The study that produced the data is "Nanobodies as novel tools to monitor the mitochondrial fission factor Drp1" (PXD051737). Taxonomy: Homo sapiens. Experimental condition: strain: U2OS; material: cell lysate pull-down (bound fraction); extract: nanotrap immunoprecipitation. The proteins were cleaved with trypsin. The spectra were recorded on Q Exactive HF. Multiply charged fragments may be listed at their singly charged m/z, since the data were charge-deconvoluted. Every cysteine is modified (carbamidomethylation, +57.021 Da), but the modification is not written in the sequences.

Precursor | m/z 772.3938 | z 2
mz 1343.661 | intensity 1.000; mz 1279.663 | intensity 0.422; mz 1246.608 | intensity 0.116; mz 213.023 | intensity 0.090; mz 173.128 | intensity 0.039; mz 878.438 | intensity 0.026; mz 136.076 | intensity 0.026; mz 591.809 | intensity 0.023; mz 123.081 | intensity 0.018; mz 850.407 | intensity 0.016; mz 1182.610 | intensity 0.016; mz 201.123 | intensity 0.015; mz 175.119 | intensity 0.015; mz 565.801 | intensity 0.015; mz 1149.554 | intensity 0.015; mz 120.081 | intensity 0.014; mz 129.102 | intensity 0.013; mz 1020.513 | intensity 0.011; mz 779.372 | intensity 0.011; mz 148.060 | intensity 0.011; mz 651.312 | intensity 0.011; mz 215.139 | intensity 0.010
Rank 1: SIPPEGLAQSELM(+15.99)R (confidence 0.99)
Molecular formula: C65H110N18O23S
Calculated mass: 1542.7712 Da
Mass error: +1.2 ppm
Share of listed intensity explained: 87%
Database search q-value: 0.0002
From protein: Phenylalanine--tRNA ligase alpha subunit (FARSA, Q9Y285)
Location: 83-96
Taxon: Homo sapiens
Residues the ladder does not order: S1-I2, G6-L7, S10-M13
Fragment matches: y1 (175.119), y5 (651.312), y6 (779.372), y7 (850.407), y9 (1020.513), y10 (1149.554), y11 (1246.608), y12 (1343.661), b2 (201.123), y11-CH4SO (1182.610), y12-CH4SO (1279.663), a2 (173.128)